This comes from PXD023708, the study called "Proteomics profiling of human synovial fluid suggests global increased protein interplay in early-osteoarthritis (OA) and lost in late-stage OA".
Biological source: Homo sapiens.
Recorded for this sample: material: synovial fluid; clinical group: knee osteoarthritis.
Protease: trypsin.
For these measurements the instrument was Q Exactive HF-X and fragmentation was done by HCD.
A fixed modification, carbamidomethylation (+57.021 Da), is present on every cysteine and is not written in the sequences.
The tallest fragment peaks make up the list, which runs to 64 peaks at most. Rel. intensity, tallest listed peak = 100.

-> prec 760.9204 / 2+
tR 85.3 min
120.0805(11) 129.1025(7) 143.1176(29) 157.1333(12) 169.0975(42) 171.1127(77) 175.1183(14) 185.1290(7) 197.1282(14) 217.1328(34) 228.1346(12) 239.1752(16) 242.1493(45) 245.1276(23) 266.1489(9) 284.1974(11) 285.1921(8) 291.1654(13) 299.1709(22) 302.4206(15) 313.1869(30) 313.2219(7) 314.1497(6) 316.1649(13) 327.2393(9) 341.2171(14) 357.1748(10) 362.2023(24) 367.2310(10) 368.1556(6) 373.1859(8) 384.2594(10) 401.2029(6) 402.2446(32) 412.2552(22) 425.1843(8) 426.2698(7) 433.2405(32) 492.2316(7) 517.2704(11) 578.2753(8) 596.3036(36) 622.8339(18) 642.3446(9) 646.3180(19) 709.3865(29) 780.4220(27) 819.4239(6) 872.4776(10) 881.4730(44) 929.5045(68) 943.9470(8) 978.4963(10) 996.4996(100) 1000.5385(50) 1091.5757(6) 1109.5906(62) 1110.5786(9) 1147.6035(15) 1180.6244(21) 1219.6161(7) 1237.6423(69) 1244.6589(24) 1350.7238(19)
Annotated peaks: y3 +GSK 291.1654; y4 +A 362.2023; y5 +A 433.2405; y6 +Y 596.3036; y7 +L 709.3865; y8 +A 780.4220; y9 +T 881.4730; y10 +D 996.4996; y11 +L 1109.5906; y12 +A 1180.6244; y13 +G 1237.6423; y14 +L 1350.7238; b2 +VA 171.1127; b3 +L 284.1974; b4 +G 341.2171; b5 +A 412.2552; y1-H2O 129.1025; y10-H2O 978.4963; y11-H2O 1091.5757; a2 143.1176; a4 313.2219; a5 384.2594; internal-AL-CO 157.1333; internal-AL 185.1290; internal-ALG 242.1493; internal-ALGA 313.1869; internal-GALD 357.1748; internal-ALDT 401.2029
Putative peptide: VALGALDTALYAAGSK
Reliability: high
Precursor error: +1.1 ppm | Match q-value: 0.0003